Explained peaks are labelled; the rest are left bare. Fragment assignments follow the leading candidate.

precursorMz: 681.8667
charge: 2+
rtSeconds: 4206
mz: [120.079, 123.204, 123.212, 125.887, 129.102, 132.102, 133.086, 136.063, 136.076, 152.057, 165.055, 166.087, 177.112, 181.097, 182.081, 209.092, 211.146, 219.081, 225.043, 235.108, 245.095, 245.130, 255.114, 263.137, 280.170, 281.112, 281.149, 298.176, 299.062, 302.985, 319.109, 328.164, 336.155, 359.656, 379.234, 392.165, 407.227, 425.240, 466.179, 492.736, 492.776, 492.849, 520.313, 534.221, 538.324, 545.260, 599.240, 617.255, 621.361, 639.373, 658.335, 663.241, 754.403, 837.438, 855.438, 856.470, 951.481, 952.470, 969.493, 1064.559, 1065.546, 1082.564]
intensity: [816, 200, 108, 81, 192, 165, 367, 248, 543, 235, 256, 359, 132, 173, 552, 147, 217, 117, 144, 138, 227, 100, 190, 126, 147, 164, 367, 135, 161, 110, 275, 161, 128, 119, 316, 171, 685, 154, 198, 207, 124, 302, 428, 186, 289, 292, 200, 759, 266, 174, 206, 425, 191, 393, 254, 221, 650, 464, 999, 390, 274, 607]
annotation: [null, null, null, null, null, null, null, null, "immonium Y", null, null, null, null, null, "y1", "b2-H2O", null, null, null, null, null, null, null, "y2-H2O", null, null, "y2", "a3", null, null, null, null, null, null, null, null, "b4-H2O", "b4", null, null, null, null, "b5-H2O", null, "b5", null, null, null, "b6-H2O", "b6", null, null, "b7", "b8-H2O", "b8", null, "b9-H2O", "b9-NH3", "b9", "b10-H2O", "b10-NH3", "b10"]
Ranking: {"EPVVLTDTNLVY": "very high"}
Modifications: none | Calculated mass: 1361.7078 Da | Mass error: +8.1 ppm | Intensity explained: 46% | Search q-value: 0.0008 | Protein: Hypoxia-inducible factor 1-alpha inhibitor (HIF1AN, Q9NWT6) | Residues: 60-71 | Precursor neutral mass: 1361.719 Da

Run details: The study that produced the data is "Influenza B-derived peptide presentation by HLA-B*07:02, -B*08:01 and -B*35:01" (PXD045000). Species: Homo sapiens. Protease digestion: not performed. Note that the instrument was Q Exactive.